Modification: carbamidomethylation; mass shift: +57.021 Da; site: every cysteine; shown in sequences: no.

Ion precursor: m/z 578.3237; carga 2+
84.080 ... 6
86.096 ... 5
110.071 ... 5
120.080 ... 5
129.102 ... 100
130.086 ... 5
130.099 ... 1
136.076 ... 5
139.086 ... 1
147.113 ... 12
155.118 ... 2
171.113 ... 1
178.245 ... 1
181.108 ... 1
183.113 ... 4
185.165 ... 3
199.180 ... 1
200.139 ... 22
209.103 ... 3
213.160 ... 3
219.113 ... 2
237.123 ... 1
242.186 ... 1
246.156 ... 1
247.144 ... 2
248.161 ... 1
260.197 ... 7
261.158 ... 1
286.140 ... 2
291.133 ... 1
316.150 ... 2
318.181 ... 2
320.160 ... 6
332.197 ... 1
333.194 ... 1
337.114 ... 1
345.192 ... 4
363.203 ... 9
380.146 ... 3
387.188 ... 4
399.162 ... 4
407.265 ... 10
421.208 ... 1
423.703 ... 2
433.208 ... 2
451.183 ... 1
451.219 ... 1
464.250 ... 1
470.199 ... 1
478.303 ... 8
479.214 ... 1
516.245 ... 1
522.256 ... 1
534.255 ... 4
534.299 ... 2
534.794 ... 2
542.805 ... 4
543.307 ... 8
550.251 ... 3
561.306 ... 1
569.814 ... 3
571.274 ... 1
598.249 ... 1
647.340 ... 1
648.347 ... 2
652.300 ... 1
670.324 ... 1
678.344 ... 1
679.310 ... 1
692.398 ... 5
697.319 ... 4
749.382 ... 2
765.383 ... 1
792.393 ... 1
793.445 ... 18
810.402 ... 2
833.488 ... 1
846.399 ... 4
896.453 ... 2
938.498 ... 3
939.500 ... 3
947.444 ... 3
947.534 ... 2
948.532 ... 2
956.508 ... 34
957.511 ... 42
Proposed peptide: AKYTDVAFLK
Est. probability: 0.99
Lower-ranked matches: none close
Modifications: none; Precursor error: -0.6 ppm; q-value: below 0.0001; Stretches of unproven order: D5-V6
Peak labels:
84.080  imm. K-NH3
86.096  imm. L/I
120.080  imm. F
129.102  y1-H2O
130.086  y1-NH3
136.076  imm. Y
147.113  y1
183.113  b2-NH3
200.139  b2
242.186  y2-H2O
260.197  y2
286.140  internal DVA
316.150  internal TDV
318.181  internal VAF
332.197  internal AFL
345.192  b3-H2O
363.203  b3
380.146  internal YTD
387.188  internal TDVA
407.265  y3
433.208  internal DVAF
464.250  b4
478.303  y4
479.214  internal YTDV
542.805  y9^2+
569.814  precursor-NH3^2+
678.344  b6
692.398  y6
749.382  b7
793.445  y7
896.453  b8
938.498  y8-H2O
939.500  y8-H2O iso1
956.508  y8

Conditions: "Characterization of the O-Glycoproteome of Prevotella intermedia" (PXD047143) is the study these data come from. The sample was prepared from Prevotella intermedia ATCC 25611 = DSM 20706. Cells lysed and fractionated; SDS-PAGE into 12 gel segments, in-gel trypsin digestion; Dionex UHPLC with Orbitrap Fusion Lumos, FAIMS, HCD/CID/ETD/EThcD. Proteins were proteolysed with trypsin. The measurements were made on Orbitrap Fusion Lumos.